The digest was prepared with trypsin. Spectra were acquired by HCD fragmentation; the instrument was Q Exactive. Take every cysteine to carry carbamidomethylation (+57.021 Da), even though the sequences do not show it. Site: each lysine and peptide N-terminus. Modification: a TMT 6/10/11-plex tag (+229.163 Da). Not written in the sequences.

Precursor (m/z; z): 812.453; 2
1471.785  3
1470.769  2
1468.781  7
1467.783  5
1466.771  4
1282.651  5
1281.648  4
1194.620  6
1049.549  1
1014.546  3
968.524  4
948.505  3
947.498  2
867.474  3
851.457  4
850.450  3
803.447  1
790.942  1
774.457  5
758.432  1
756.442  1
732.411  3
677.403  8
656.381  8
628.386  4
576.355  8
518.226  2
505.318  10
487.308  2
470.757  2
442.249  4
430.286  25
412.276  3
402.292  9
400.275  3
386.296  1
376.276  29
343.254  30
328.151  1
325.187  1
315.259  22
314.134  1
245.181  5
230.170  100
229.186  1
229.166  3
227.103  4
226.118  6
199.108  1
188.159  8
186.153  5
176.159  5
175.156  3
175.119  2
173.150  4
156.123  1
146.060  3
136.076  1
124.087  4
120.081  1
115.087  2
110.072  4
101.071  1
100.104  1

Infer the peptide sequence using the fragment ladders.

For precursor m/z 812.453 and charge 2+: neutral mass 1622.891 Da.

y ladder, read from the C-terminal end, beginning with water plus a proton (19.018):
y1 376.276: +357.258 = K(+229.16)
y2 505.318: +129.042 = E
y3 576.355: +71.037 = A
y4 677.403: +101.048 = T
y5 867.474: +190.071 = W(+3.99)
y6 968.524: +101.050 = T
y8 1194.620: +226.096 = possibly E + P
y9 1281.648: +87.028 = S
Last y ion to whole peptide (MH+): 342.25 = L/I with the terminal +229.16

b ions in order from the N-terminus, measured from a proton (1.007):
b1 343.254: +342.247 = L/I with the terminal +229.16
b2 430.286: +87.032 = S
b4 656.381: +226.095 = possibly E + P
b6 947.498: +291.117 = possibly Q + Y

Putting the steps together: LS{226.095}TW(+3.99)TAEK. This is not a full sequence. I and L are not distinguished.

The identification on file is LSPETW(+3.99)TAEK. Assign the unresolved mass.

226.095 = PE (calculated 226.095)
Peptide mass: 1622.892 Da (calculated).

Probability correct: 0.90
Fragment annotation:
ion	m/z
y1	376.276
y2	505.318
y3	576.355
y4	677.403
y5	867.474
y6	968.524
y8	1194.620
y9	1281.648
b1	343.254
b2	430.286
b4	656.381
b6	947.498
y2-H2O	487.308
y5-NH3	850.450
b2-H2O	412.276
a1	315.259
a2	402.292
a4	628.386
parent-H2O^2	803.447
int PE-CO	199.108
int PE	227.103
int SPE	314.134
int PET	328.151
int PETW(+3.99)	518.226
intact tag	230.170
b6 iso1	948.505
y9 iso1	1282.651